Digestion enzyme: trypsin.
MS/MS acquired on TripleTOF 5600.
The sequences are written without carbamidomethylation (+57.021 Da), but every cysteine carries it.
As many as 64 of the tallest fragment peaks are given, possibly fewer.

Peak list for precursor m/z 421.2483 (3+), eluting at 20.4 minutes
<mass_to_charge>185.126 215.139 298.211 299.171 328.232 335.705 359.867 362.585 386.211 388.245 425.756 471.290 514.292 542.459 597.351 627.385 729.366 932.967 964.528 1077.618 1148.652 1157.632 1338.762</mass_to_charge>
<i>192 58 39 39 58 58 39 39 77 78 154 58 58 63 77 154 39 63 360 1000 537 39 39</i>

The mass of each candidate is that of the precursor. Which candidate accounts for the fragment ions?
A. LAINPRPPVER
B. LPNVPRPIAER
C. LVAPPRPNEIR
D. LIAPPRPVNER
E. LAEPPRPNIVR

Candidate A, LAINPRPPVER. Matched b and y ions: 7 for A, 1 for B, 1 for C, 3 for D and 3 for E.

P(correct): 99%
Peaks accounted for: [(299.171, "y5^2+"), (425.756, "y7^2+"), (964.528, "y8"), (1077.618, "y9"), (1148.652, "y10"), (185.126, "b2"), (298.211, "b3"), (386.211, "y3-NH3"), (471.290, "b9-NH3^2+")]